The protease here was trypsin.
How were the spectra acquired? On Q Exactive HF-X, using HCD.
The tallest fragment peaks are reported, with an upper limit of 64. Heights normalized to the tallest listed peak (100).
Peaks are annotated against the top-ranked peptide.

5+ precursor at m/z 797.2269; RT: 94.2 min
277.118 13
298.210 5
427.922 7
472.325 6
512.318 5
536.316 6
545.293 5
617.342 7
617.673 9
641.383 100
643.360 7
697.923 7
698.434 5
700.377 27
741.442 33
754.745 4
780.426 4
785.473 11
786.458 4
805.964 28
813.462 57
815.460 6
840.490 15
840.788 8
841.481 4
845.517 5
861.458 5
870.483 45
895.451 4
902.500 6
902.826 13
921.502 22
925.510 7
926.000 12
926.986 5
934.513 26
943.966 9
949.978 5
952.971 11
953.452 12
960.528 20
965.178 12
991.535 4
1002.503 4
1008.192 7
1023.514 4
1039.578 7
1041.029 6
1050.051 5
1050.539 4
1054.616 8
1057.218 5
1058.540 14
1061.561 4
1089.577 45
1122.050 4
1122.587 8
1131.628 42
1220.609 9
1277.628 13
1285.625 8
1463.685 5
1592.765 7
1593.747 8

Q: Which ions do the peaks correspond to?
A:
| m/z | ion |
|---|---|
| 472.325 | y4 |
| 536.316 | y10(2+) |
| 641.383 | y12(2+) |
| 427.922 | y12(3+) |
| 697.923 | y13(2+) |
| 741.442 | y14(2+) |
| 805.964 | y15(2+) |
| 870.483 | y16(2+) |
| 934.513 | y17(2+) |
| 1039.578 | y19(2+) |
| 1131.628 | y21(2+) |
| 754.745 | y21(3+) |
| 902.500 | y24(3+) |
| 921.502 | y25(3+) |
| 965.178 | y26(3+) |
| 1008.192 | y27(3+) |
| 1057.218 | y28(3+) |
| 512.318 | b4 |
| 643.360 | b5 |
| 700.377 | b6 |
| 813.462 | b7 |
| 960.528 | b8 |
| 1089.577 | b9 |
| 545.293 | b9(2+) |
| 1220.609 | b10 |
| 1277.628 | b11 |
| 1592.765 | b13 |
| 952.971 | b16(2+) |
| 1122.050 | b19(2+) |
| 1061.561 | b28(3+) |
| 1054.616 | y10-17 |
| 925.510 | y17-18(2+) |
| 926.000 | y17-17(2+) |
| 943.966 | b16-18(2+) |
| 1285.625 | b22-18(2+) |
| 785.473 | a7 |
| 277.118 | int FE |
| 298.210 | int IAL |

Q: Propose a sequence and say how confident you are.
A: RELLMGIFEMGWEKPSPIQEESIPIALSGRDILAR, probability 99%

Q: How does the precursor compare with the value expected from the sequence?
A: Theoretical m/z = 797.2244, thus error = +3.1 ppm.